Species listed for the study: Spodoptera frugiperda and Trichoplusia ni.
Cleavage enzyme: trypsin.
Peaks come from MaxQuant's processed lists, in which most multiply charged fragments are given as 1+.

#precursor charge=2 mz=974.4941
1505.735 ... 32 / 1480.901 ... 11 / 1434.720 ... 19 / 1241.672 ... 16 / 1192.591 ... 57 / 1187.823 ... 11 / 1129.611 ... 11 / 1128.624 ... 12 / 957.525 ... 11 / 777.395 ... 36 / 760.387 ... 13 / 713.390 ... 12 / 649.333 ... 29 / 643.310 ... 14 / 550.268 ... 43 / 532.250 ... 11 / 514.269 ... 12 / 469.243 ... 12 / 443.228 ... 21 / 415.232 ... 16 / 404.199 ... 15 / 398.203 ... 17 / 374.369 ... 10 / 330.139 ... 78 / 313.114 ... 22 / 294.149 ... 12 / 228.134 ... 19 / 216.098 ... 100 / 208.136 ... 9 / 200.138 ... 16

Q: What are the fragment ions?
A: 294.149 = y2 | 550.268 = y4 | 649.333 = y5 | 777.395 = y6 | 1192.591 = y10 | 1434.720 = y12 | 1505.735 = y13 | 216.098 = b2 | 330.139 = b3 | 443.228 = b4 | 514.269 = b5 | 643.310 = b6 | 404.199 = y3-H2O | 313.114 = b3-NH3 | 415.232 = a4 | 200.138 = int. NI-CO | 228.134 = int. NI

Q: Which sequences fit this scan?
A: SQNIAELSNTIQVQQM(+15.99)K
Confidence: high, 99%